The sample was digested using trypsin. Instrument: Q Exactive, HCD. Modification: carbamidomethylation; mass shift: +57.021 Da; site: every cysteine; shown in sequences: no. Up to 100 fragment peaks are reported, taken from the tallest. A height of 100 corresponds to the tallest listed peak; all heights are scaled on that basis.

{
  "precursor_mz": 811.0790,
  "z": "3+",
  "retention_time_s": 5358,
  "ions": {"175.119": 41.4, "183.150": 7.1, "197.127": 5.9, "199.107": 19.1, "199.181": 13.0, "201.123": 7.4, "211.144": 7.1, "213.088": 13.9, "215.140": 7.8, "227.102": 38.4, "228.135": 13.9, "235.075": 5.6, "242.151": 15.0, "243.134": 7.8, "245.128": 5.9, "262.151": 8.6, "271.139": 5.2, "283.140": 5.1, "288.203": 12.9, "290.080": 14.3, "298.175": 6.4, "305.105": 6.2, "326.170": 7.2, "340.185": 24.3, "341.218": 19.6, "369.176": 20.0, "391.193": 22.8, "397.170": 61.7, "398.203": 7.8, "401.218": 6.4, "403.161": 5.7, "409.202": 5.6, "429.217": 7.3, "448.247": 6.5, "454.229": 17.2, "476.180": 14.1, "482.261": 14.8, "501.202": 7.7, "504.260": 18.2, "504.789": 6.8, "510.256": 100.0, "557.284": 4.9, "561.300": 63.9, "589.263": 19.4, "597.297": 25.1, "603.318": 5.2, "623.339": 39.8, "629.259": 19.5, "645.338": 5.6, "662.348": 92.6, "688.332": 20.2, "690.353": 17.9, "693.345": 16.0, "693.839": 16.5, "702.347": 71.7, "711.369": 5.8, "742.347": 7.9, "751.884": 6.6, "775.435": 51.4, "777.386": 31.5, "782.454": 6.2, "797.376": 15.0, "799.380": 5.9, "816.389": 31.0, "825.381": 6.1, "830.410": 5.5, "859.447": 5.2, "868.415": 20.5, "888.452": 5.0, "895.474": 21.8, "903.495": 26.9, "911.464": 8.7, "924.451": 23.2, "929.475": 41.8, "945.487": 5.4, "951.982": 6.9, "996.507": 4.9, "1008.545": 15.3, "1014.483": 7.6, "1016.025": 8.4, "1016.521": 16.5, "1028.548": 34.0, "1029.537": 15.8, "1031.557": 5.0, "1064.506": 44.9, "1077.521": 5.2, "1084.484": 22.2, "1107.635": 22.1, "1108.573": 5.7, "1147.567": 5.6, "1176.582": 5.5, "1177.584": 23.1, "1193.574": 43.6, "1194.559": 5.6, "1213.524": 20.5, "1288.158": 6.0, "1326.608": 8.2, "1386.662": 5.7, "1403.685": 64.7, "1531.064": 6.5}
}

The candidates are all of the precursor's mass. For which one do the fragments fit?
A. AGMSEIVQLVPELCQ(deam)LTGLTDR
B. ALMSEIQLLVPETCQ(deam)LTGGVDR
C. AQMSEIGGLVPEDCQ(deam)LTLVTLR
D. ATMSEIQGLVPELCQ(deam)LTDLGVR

Option A. The matched b and y ions number 16 for A, 2 for B, 2 for C and 1 for D.

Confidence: 0.99
Fragment annotation: 175.119 y1; 391.193 y3; 561.300 y5; 662.348 y6; 775.435 y7; 1064.506 y9; 1177.584 y10; 1403.685 y12; 702.347 y12 2+; 751.884 y13 2+; 476.180 b5; 589.263 b6; 688.332 b7; 816.389 b8; 929.475 b9; 1028.548 b10; 1386.662 y12-NH3; 693.345 y12-H2O 2+; 693.839 y12-NH3 2+; 911.464 b9-H2O; 1108.573 b11-NH3; 326.170 int VPE; 340.185 int PEL; 341.218 int IVQ; 629.259 int PELCQ(deam); 742.347 int PELCQ(deam)L